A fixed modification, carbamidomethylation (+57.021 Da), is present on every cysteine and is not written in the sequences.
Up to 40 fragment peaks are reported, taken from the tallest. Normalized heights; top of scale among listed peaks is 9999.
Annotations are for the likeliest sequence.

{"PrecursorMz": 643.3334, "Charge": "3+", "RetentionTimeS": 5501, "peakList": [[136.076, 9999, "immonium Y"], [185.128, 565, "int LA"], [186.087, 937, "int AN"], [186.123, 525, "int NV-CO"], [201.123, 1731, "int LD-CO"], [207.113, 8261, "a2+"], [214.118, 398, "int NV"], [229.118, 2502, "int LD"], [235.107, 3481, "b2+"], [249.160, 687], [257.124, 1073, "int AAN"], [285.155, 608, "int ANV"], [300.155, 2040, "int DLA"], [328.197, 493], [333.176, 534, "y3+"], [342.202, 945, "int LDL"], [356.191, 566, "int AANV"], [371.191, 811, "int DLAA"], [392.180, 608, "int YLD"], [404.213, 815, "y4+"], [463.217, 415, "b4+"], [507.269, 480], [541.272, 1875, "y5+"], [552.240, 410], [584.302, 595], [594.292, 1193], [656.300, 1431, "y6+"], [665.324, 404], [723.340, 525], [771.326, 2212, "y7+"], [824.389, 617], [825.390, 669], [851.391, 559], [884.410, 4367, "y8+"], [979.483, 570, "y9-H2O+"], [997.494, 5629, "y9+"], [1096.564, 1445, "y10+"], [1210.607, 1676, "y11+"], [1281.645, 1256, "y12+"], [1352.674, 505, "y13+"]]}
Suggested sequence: AYLDLAANVLLDDHAGEK (90%)
Modified residues: none | Formula: C85H134N22O29 | Theoretical neutral mass: 1926.9687 Da | Backbone bonds with an ion: 13 of 17 | Species: Streptococcus mutans | Precursor neutral mass: 1926.978 Da | Order not shown by the fragments: A1-Y2, L3-D4, G16-K18

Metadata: In terms of species, the sample is from Streptococcus mutans serotype C. The sample: material: cytoplasmic membrane; medium: Terleckyj defined medium; genotype: srtA deletion. Proteolysis was carried out with trypsin. Instrument for these spectra: Q Exactive HF.